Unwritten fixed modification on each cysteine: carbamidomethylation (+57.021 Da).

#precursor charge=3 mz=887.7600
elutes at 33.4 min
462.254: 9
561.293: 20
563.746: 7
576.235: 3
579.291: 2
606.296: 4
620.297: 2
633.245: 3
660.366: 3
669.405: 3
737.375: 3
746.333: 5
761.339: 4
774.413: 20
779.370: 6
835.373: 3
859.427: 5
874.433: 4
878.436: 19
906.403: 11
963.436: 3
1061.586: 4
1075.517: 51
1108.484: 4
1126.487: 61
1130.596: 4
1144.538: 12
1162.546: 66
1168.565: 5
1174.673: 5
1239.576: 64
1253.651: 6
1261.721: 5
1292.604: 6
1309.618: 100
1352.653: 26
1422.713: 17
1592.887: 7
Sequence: YAMKPDEAYGLIFSWDNVVADTR
Chance of being right: 90%
Elemental formula: C121H177N29O37S | Intensity explained: 84% | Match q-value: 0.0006 | Precursor neutral mass: 2660.258 Da | Residues the ladder does not order: Y1-E7, Y9-G10, W15-D16, V19-R23
Annotation: {"y5": 561.293, "b10^2": 563.746, "b11^2": 620.297, "y6": 660.366, "y7": 774.413, "b7": 835.373, "y15^2": 878.436, "b8": 906.403, "y9": 1075.517, "b10-18": 1108.484, "b10": 1126.487, "y10-18": 1144.538, "y10": 1162.546, "b11": 1239.576, "y11-17": 1292.604, "y11": 1309.618, "b12": 1352.653, "y12": 1422.713}

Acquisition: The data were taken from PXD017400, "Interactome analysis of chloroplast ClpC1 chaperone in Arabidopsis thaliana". Sampled organism(s): Arabidopsis thaliana. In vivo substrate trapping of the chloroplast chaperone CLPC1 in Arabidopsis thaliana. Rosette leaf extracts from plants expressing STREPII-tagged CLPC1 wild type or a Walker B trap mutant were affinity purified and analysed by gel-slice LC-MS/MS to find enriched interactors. Strep-Tactin XT affinity purification, SDS-PAGE, 6 gel slices per lane, in-gel trypsin digestion, nanoLC C18 100 min gradient, Q Exactive data-dependent MS/MS. Experimental condition: material: rosette leaf, StrepTactin affinity eluate. Proteolysis: trypsin. The experiment used Q Exactive as its mass spectrometer.